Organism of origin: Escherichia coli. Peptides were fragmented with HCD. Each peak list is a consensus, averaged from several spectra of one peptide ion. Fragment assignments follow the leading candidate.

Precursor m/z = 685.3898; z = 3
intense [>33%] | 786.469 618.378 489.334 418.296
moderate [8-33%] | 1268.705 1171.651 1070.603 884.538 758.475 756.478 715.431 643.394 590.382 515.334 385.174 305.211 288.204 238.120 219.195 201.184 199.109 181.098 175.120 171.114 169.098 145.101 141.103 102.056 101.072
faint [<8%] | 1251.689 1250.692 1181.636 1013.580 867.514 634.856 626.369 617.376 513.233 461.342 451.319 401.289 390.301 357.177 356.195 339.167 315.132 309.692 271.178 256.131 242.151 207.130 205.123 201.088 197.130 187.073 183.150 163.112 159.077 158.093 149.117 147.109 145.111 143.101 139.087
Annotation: 618.378 -> b3 | 418.296 -> b1 | 786.469 -> b5 | 489.334 -> b2 | 175.120 -> y1 | 643.394 -> y5 | 1070.603 -> y9 | 756.478 -> y6 | 171.114 -> internal-PT-CO | 1268.705 -> y11 | 1171.651 -> y10 | 102.056 -> immonium E | 884.538 -> y7 | 515.334 -> y4 | 141.103 -> internal-PA-CO | 199.109 -> internal-PT | 758.475 -> a5 | 288.204 -> y2 | 305.211 -> whole tag | 590.382 -> a3 | 715.431 -> b4 | 101.072 -> immonium Q | 238.120 -> internal-PTG-H2O | 169.098 -> internal-PA | 385.174 -> internal-PTGE | 181.098 -> internal-PT-H2O | 390.301 -> a1 | 1013.580 -> y8 | 634.856 -> y11++ | 626.369 -> y5-NH3 | 1251.689 -> y11-H2O isotope | 401.289 -> y3 | 187.073 -> internal-GE | 513.233 -> internal-PTGEQ | 315.132 -> internal-GEQ | 159.077 -> internal-TG | 867.514 -> y7-NH3 | 1250.692 -> y11-H2O | 356.195 -> internal-LQN | 201.088 -> internal-AE | 256.131 -> internal-PTG | 271.178 -> y2-NH3 | 242.151 -> internal-QL | 461.342 -> a2 | 158.093 -> y1-NH3
Peptide call: (+304.21)-LAEPAPTGEQLQNILR (confidence 99%)
Molecular formula: C83[13C]7H152N25[15N]O28; Monoisotopic mass: 2053.1475 Da; Backbone bonds with an ion: 15 of 15; Protein: Putative NAD(P)H nitroreductase YdjA (ydjA, P0ACY1); Protein's organism: Escherichia coli